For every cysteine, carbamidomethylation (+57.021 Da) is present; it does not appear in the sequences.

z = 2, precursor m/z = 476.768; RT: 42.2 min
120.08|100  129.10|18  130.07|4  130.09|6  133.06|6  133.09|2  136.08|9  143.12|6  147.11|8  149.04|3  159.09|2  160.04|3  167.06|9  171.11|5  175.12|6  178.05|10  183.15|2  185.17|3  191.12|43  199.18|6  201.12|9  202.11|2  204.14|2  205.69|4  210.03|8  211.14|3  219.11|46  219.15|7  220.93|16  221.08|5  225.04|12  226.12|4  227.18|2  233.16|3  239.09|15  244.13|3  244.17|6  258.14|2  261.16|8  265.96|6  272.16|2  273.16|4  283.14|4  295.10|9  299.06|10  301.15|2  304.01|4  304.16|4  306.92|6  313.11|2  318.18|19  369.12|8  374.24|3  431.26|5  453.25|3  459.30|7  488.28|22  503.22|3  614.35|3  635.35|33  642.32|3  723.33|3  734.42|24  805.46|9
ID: FAVFGLGNK
ID confidence: very strong, 99%
Modified residues: none
Share of listed intensity explained: 59%
Bonds covered: 8 of 8
Protein match: NADPH--cytochrome P450 reductase (POR, P16435)
Location: 168-176
Taxon: Homo sapiens
Fragment assignments:
m/z 120.08: immonium F
m/z 129.10: y1-H2O
m/z 130.09: y1-NH3
m/z 143.12: internal AV-CO
m/z 147.11: y1
m/z 171.11: internal AV
m/z 191.12: a2
m/z 219.11: b2
m/z 244.13: y2-NH3
m/z 261.16: y2
m/z 301.15: y3-NH3
m/z 304.16: internal VFG
m/z 318.18: b3
m/z 431.26: y4
m/z 488.28: y5
m/z 635.35: b6
m/z 734.42: y7
m/z 805.46: y8

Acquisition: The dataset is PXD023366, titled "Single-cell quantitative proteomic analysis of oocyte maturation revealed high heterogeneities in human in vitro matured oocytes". The sample was prepared from Homo sapiens. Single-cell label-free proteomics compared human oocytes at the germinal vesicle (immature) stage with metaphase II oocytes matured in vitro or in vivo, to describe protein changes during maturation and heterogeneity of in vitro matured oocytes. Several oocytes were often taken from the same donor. Experimental condition: material: oocyte (single cell); time: germinal vesicle stage; treatment: none (immature). Enzyme: trypsin. MS/MS on Q Exactive HF, fragmentation by HCD.